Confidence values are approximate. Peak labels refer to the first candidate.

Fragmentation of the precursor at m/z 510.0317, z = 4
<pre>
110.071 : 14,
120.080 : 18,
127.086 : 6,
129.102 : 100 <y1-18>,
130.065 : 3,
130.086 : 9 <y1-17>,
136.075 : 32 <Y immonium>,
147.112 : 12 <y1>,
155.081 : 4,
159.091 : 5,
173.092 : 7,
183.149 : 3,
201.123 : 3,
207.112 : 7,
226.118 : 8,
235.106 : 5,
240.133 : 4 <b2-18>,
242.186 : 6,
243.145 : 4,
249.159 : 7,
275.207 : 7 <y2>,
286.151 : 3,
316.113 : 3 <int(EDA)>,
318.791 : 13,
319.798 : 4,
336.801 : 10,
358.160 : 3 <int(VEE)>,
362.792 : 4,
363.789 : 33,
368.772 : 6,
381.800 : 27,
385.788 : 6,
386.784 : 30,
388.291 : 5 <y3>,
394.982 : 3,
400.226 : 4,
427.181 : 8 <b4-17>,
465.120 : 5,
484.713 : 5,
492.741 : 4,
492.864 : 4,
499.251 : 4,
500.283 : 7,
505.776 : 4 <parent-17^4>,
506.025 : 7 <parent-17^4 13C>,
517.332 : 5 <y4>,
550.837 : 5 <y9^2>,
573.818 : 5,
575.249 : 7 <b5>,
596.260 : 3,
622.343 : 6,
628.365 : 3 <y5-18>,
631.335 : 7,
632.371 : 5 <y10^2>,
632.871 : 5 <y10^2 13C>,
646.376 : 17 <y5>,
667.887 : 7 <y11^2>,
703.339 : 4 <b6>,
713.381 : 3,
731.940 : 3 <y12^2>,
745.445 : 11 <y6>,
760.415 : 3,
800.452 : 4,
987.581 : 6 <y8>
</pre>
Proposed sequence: KEDAMKAYINKVEELKK
Probability: 99%
Modified residues: none
Elemental formula: C90H153N23O28S
Monoisotopic mass: 2036.0976 Da
Share of listed intensity explained: 47%
Cleavages seen: 11 of 16
Taxon: Homo sapiens
Residues the ladder does not order: K1-M5, N10-K11

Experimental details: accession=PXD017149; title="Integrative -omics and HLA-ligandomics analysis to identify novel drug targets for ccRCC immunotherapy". Material from Homo sapiens was analysed. Conditions of this sample: material: tumor tissue; clinical group: clear cell renal cell carcinoma; extract: HLA class II peptides (Tü39 and L243 immunoprecipitation). A protease was not used on the sample before the peptides were measured. Instrument and fragmentation method: LTQ Orbitrap, HCD.